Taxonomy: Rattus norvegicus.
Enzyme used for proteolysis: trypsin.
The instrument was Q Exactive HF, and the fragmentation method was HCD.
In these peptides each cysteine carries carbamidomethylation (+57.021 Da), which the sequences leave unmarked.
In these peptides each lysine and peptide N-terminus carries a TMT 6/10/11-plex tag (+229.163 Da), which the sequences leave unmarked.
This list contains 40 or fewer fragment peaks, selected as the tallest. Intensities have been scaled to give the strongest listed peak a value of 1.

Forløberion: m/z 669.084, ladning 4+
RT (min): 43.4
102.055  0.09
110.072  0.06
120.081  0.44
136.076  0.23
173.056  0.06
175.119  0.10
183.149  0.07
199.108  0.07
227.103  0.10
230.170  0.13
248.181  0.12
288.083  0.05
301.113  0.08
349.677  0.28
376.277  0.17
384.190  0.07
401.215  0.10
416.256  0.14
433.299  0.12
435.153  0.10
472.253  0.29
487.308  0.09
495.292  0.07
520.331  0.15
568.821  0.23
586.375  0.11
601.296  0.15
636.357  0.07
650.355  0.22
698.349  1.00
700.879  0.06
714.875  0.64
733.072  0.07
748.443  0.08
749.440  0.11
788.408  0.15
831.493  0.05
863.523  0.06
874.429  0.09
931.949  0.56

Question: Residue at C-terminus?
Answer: Residue: arginine (R).

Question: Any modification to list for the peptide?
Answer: No, there is none to report.

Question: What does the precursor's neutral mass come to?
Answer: With 1.00728 as the proton mass, (m/z − 1.00728) × 4 = 2672.307 Da.

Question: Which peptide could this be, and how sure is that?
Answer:
* KEDGTFYEFGDDIPEAPER | very strong

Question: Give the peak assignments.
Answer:
- y6+, 698.349
- b8++, 714.875
- b12++, 931.949
- imm(F), 120.081
- y4+, 472.253
- y6++, 349.677
- imm(Y), 136.076
- b6++, 568.821
- b7++, 650.355
- y5+, 601.296
- b9++, 788.408
- b3++, 416.256
- cleaved tag, 230.170
- y1+, 175.119
- int PE, 227.103
- y3+, 401.215
- int FGDD, 435.153
- b11++, 874.429
- imm(E), 102.055
- int PE-CO, 199.108
- y3-NH3+, 384.190
- b5++, 495.292
- int DG, 173.056
- int GDD, 288.083
- b3+, 831.493